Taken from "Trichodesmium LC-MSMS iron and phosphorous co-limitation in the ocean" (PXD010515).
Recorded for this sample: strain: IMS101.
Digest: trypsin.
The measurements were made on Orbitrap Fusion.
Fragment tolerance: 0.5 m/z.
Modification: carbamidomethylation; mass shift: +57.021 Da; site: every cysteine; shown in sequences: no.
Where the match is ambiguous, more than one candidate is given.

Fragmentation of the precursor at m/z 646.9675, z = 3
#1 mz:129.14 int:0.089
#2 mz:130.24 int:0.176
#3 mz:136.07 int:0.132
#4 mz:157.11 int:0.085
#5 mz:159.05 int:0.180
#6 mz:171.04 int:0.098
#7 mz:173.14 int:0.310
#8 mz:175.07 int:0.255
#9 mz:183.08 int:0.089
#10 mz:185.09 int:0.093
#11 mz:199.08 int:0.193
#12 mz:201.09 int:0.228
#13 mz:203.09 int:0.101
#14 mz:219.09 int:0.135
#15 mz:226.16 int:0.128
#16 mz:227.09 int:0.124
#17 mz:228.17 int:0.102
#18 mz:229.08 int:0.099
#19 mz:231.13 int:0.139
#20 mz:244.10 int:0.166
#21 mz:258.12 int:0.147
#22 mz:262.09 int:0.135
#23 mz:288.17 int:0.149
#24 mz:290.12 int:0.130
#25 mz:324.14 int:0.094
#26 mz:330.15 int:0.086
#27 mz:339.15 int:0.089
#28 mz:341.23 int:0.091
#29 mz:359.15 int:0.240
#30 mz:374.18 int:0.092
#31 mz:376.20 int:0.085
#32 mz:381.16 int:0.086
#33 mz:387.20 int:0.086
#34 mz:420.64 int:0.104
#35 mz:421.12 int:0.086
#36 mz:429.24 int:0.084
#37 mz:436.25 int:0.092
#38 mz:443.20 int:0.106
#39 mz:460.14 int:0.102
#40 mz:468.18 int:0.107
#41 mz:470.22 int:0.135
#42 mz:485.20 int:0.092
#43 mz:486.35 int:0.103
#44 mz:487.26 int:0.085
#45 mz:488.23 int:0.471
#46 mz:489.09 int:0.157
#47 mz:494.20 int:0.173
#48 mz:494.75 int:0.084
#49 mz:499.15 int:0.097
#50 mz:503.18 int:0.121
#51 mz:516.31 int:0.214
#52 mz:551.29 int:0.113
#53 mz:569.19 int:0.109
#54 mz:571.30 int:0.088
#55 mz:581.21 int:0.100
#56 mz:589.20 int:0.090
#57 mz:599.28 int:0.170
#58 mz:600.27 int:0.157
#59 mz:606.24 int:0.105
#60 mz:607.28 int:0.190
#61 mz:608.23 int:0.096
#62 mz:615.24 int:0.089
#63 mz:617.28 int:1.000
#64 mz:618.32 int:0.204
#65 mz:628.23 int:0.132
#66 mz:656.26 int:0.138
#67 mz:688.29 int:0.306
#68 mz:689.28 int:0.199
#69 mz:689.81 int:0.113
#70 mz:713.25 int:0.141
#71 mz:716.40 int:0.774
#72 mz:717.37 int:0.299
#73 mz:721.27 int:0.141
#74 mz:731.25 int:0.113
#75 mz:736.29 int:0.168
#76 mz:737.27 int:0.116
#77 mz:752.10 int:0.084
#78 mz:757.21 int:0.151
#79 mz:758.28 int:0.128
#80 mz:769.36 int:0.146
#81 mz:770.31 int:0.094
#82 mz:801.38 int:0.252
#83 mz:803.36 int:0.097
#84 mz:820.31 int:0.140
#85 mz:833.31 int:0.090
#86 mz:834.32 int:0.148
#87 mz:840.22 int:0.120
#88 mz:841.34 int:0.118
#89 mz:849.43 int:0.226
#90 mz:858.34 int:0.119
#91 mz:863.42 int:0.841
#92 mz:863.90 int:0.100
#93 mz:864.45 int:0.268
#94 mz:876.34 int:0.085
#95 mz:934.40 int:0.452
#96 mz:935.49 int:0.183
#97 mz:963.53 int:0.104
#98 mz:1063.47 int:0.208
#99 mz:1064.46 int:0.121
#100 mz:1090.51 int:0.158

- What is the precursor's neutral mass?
  Take the m/z, subtract 1.00728, multiply what remains by 3, and you get 1937.881 Da.

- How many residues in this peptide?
  It has 16 residues.

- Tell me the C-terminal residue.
  Arginine [R].

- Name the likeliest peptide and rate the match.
  CEPTWTTEAFVEEAIR
Chance of being right: 99%

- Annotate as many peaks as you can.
  y1 (175.07), y2 (288.17), y3 (359.15), y4 (488.23), y5 (617.28), y6 (716.40), y7 (863.42), y8 (934.40), y9 (1063.47), b2 (290.12), b7 (876.34), b8++ (503.18), y1-H2O (157.11), y3-H2O (341.23), y5-H2O (599.28), b6-H2O (757.21), b7-H2O (858.34), y4-H2O or b4-H2O (470.22), W immonium (159.05), y4 M+1 (489.09), y5 M+1 (618.32), y6 M+1 (717.37), y8 M+1 (935.49), y9 M+1 (1064.46)

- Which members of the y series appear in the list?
  y1, y2, y3, y4, y5, y6, y7, y8 and y9.

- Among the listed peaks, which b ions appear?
  b2, b7 and b8.